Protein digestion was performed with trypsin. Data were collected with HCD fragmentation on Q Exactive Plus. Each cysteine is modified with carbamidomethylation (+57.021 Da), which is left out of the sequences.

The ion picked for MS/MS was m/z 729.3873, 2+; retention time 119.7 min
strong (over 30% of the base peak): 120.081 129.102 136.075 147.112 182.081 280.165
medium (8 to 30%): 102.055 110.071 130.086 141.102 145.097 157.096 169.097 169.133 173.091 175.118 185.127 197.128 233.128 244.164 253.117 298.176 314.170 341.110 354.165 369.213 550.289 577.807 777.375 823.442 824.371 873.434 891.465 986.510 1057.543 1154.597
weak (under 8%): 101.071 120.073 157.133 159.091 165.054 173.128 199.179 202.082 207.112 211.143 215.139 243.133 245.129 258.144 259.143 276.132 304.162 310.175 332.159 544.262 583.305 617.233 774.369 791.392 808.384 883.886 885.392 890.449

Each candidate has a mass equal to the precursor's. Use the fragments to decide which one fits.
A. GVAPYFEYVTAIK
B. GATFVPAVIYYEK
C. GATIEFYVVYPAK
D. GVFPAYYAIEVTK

D, GVFPAYYAIEVTK. Looking at matched b and y ions, we get 3 for A, 1 for B, 1 for C and 8 for D.

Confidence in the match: very strong
Fragment matches: 102.06 imm(E), 120.08 imm(F), 129.10 a2, 130.09 y1-NH3, 136.08 imm(Y), 147.11 y1, 157.10 b2, 304.16 b3, 314.17 int. AIE, 332.16 int. PAY, 577.81 y10^2+, 823.44 y7, 986.51 y8, 1057.54 y9, 1154.60 y10